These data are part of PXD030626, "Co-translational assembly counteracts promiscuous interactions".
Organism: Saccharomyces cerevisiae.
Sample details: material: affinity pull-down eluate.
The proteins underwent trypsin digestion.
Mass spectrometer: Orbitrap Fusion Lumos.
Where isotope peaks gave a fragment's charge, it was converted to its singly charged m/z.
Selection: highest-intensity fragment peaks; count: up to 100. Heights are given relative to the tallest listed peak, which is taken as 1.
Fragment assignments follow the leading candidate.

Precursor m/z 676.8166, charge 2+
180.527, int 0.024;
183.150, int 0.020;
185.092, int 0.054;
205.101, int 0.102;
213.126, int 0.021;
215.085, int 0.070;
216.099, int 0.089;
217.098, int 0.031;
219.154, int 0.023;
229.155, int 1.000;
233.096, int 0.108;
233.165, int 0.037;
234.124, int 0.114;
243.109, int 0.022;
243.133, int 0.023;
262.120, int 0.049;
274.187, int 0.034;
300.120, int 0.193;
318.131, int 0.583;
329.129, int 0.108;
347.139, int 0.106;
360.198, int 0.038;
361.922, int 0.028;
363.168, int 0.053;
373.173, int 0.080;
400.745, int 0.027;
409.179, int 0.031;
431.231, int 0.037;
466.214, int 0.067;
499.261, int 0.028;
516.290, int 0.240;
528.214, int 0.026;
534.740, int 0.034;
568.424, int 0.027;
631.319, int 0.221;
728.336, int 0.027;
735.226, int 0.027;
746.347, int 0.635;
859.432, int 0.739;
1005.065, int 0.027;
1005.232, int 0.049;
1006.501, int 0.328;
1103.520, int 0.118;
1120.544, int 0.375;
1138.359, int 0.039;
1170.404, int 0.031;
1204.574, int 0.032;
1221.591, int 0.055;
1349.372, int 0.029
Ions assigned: 205.101 = a2, 215.085 = b2-H2O, 216.099 = TN internal, 233.096 = b2, 234.124 = NF-CO internal, 243.109 = NQ internal, 262.120 = NF internal, 274.187 = y2, 329.129 = b3-H2O, 347.139 = b3, 363.168 = TNF internal, 499.261 = y4-NH3, 516.290 = y4, 631.319 = y5, 728.336 = y6-H2O, 746.347 = y6, 859.432 = y7, 1006.501 = y8, 1103.520 = y9-NH3, 1120.544 = y9, 1204.574 = y10-NH3, 1221.591 = y10
Rank 1: MTNFLDDNQVR, probability 99%
PTMs: none; Calculated monoisotopic mass: 1351.6190 Da; Precursor error: -0.3 ppm; Backbone bonds with an ion: 8 of 10; Protein: Nucleolar protein NET1 (NET1, P47035); Organism: Saccharomyces cerevisiae; Observed mass: 1351.619 Da